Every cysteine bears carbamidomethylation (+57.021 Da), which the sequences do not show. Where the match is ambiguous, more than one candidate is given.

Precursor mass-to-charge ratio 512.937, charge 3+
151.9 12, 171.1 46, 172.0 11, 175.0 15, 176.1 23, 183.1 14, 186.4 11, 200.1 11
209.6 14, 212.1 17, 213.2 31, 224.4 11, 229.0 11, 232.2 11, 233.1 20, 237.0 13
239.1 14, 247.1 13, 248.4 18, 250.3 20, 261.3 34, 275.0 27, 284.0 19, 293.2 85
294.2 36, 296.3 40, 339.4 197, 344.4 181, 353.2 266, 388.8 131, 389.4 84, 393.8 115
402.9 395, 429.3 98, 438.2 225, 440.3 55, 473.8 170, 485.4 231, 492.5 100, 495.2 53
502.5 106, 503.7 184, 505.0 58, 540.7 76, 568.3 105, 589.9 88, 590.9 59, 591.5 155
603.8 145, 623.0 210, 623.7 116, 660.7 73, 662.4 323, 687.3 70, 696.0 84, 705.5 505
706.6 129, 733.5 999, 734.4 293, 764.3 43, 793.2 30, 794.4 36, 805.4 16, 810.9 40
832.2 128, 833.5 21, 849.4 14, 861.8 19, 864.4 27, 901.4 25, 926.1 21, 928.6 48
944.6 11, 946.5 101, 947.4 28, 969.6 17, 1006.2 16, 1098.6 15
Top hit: [+26.0157]-EHFQHVAAPYIAK
Est. probability: 0.90
Modifications: an acetaldehyde adduct on the N-terminus
Monoisotopic mass: 1535.7885 Da
Backbone bonds with an ion: 9 of 12
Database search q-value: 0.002
Source protein: Activity-dependent neuroprotector homeobox protein (ADNP, Q9H2P0)
Protein positions: 187-199
Taxon: Homo sapiens
Precursor neutral mass: 1535.789 Da
Peaks accounted for: b2 at 293.2, y5++ at 296.3, b5++ at 353.2, b6-H2O++ at 393.8, b6++ at 402.9, b7-H2O++ at 429.3, b7++ at 438.2, b3 at 440.3, b8++ at 473.8, y9++ at 485.4, b4 at 568.3, y5 at 591.5, b10++ at 603.8, y11++ at 623.0, y6 at 662.4, b12++ at 696.0, b5 at 705.5, b5 iso1 at 706.6, y7 at 733.5, y7 iso1 at 734.4, b8 at 946.5, b8 iso1 at 947.4

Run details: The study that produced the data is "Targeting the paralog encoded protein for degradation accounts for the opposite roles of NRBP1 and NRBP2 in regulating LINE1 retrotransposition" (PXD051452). Taxonomy: Homo sapiens. Sample details: strain: MCF-7; material: cells; extract: immunoprecipitate, in-gel trypsin digest. Protease used: trypsin. The fragment scans are low resolution (about ±0.5 m/z).